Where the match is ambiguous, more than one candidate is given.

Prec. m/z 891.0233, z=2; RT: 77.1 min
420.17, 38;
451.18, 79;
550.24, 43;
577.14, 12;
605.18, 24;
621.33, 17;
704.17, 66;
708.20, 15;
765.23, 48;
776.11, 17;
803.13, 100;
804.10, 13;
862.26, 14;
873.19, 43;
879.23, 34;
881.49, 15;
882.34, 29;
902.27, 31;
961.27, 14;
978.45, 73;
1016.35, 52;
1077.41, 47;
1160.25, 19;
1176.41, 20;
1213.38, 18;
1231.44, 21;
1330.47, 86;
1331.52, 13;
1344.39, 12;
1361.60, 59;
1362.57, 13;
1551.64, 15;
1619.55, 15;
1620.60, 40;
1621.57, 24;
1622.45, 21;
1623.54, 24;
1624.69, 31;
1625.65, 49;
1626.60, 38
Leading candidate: [+304.2071]-DGQVVVNGSAVK[+304.2071]
Match confidence: 99%
PTMs: a TMTpro tag on the N-terminus and a TMTpro tag on K12; Formula: C65[13C]14H135N17[15N]4O24; Intensity explained: 72%
Peaks accounted for:
420.17, 38 <b1>;
451.18, 79 <y1>;
550.24, 43 <y2>;
577.14, 12 <a3>;
605.18, 24 <b3>;
621.33, 17 <y3>;
704.17, 66 <b4>;
708.20, 15 <y4>;
765.23, 48 <y5>;
776.11, 17 <none>;
803.13, 100 <b5>;
804.10, 13 <b5 isotope>;
862.26, 14 <y6-NH3>;
873.19, 43 <none>;
879.23, 34 <y6>;
881.49, 15 <none>;
882.34, 29 <none>;
902.27, 31 <b6>;
961.27, 14 <y7-NH3>;
978.45, 73 <y7>;
1016.35, 52 <b7>;
1077.41, 47 <y8>;
1160.25, 19 <b9>;
1176.41, 20 <y9>;
1213.38, 18 <b10-H2O>;
1231.44, 21 <b10>;
1330.47, 86 <b11>;
1331.52, 13 <b11 isotope>;
1344.39, 12 <none>;
1361.60, 59 <y11>;
1362.57, 13 <y11 isotope>;
1551.64, 15 <none>;
1619.55, 15 <none>;
1620.60, 40 <none>;
1621.57, 24 <none>;
1622.45, 21 <none>;
1623.54, 24 <none>;
1624.69, 31 <none>;
1625.65, 49 <none>;
1626.60, 38 <none>

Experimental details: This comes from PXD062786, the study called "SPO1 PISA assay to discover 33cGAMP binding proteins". The sample was obtained from Bacillus phage SPO1. Enzyme: trypsin. Spectra were recorded on Orbitrap Eclipse using CID fragmentation. Expect fragment mass errors of up to 0.5 m/z.